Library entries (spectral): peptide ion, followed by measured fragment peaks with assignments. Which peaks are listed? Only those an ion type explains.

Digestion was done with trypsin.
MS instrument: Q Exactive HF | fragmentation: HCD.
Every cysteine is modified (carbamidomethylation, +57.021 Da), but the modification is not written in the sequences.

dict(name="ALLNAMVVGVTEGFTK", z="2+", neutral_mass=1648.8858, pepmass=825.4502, mz=[102.055,120.080,129.102,130.086,147.112,157.133,185.128,240.134,248.160,258.145,299.168,452.246,483.290,682.343,838.429,937.494,1036.570,1167.600,1352.674], intensity=[20,100,69,15,29,36,51,14,11,14,24,22,10,12,36,33,21,21,12], ann=["immonium E","immonium F","y1-H2O","y1-NH3","y1","a2","b2","internal GVT-H2O","y2","internal GVT","internal LNA","y4","b5","y6","y8","y9","y10","y11","y13"])
Confidence in the match: 99%